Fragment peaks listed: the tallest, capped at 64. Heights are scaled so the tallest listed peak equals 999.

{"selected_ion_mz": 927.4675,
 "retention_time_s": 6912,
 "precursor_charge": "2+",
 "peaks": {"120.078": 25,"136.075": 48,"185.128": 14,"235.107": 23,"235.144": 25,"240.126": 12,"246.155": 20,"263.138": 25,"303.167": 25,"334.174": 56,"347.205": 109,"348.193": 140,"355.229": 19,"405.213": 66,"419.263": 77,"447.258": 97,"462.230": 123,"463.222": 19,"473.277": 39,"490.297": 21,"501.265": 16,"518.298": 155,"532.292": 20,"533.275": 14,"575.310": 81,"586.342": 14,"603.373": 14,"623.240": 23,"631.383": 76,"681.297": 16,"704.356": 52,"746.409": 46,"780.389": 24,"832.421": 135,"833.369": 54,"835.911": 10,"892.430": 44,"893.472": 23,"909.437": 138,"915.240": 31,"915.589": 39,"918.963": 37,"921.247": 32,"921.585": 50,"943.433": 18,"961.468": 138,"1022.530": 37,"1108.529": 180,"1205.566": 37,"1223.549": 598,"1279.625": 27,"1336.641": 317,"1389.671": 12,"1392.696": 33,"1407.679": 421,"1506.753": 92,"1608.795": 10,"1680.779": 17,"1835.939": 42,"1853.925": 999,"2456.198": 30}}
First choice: LAYVAIDFEQELDTAR (prob. 0.50); or LAYVALDFEQELDTAR (prob. 0.50)
Neutral mass: 1852.920 Da
Fragment annotation, assuming the first:
  136.075 imm. Y
  185.128 b2
  235.107 internal AY
  235.144 internal YV-CO
  246.155 y2
  263.138 internal YV
  334.174 internal AYV
  347.205 y3
  348.193 b3
  405.213 internal AYVA
  419.263 a4
  447.258 b4
  462.230 y4
  518.298 b5
  575.310 y5
  631.383 b6
  704.356 y6
  746.409 b7
  832.421 y7
  893.472 b8
  918.963 parent-NH3++
  943.433 y8-H2O
  961.468 y8
  1022.530 b9
  1108.529 y9
  1205.566 y10-H2O
  1223.549 y10
  1279.625 b11
  1336.641 y11
  1389.671 y12-H2O
  1392.696 b12
  1407.679 y12
  1506.753 y13
  1608.795 b14
  1853.925 parent

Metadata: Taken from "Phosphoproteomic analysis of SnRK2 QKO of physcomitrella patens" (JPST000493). The sample: organism: Physcomitrella patens. Cleavage enzyme: trypsin. Spectrometer: TripleTOF 5600.